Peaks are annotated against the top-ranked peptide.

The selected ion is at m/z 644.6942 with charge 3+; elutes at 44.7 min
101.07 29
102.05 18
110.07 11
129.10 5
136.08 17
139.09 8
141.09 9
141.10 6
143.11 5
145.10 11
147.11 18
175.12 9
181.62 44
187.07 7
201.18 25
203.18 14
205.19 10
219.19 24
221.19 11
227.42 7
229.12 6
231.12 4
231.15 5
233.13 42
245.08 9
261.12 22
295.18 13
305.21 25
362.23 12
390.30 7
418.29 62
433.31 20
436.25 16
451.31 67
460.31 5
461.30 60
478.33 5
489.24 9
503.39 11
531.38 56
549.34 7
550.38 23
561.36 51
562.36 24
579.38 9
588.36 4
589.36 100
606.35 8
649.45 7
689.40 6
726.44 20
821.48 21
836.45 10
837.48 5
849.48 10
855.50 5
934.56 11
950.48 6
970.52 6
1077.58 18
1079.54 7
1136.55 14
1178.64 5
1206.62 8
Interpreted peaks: 102.05 is Imm-E | 305.21 is whole tag | 433.31 is y1-H2O | 436.25 is b1 | 451.31 is y1 | 549.34 is b2 | 550.38 is y2 | 606.35 is b3 | 649.45 is y3 | 689.40 is b4-H2O | 836.45 is b5 | 950.48 is b7 | 1079.54 is b8 | 1136.55 is b9
Peptide: [iTRAQ8plex]-MLGTEGGEGFVVK[iTRAQ8plex] [0.99]
PTMs: an iTRAQ 8-plex tag on the N-terminus and an iTRAQ 8-plex tag on K13; Calculated monoisotopic mass: 1931.0648 Da; Precursor mass error: -2.1 ppm; Bond coverage: 10 of 12; Observed mass: 1931.061 Da; Order not fixed by the main ion series: T4-E5

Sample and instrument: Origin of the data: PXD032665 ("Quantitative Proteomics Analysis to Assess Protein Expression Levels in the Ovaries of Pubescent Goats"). The specimen is from Capra hircus. Conditions of this sample: strain: Anhui white goat; material: ovary; itraq mix: prepubertal and pubertal ovaries. Cleavage enzyme: trypsin. Tandem mass spectra were obtained on Q Exactive HF.